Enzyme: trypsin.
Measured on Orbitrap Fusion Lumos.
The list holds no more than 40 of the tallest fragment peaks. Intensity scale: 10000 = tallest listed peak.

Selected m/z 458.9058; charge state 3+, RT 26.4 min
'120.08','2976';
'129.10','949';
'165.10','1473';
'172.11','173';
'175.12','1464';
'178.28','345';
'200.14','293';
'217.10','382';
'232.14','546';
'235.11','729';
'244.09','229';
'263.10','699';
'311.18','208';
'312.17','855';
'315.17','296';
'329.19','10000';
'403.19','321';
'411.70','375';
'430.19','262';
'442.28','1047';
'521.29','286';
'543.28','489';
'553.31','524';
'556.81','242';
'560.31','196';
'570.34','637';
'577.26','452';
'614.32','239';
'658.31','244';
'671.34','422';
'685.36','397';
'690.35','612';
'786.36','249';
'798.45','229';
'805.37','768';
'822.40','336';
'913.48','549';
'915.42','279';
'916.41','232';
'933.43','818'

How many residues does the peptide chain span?
Residues: 12.

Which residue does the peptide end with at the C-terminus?
R, arginine.

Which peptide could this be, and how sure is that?
FDAKDIDQIPGR
Reliability: 99%
Alternative assignments: nothing close

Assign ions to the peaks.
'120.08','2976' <immonium F>;
'129.10','949' <n/a>;
'165.10','1473' <y3++>;
'172.11','173' <n/a>;
'175.12','1464' <y1>;
'178.28','345' <n/a>;
'200.14','293' <int. AK>;
'217.10','382' <n/a>;
'232.14','546' <y2>;
'235.11','729' <a2>;
'244.09','229' <int. DQ>;
'263.10','699' <b2>;
'311.18','208' <y3-H2O>;
'312.17','855' <y3-NH3>;
'315.17','296' <int. DAK>;
'329.19','10000' <y3>;
'403.19','321' <b7++>;
'411.70','375' <n/a>;
'430.19','262' <int. DAKD>;
'442.28','1047' <y4>;
'521.29','286' <y9++>;
'543.28','489' <n/a>;
'553.31','524' <y5-NH3>;
'556.81','242' <y10++>;
'560.31','196' <n/a>;
'570.34','637' <y5>;
'577.26','452' <b5>;
'614.32','239' <y11++>;
'658.31','244' <n/a>;
'671.34','422' <n/a>;
'685.36','397' <y6>;
'690.35','612' <b6>;
'786.36','249' <n/a>;
'798.45','229' <y7>;
'805.37','768' <b7>;
'822.40','336' <n/a>;
'913.48','549' <y8>;
'915.42','279' <b8-H2O>;
'916.41','232' <b8-NH3>;
'933.43','818' <b8>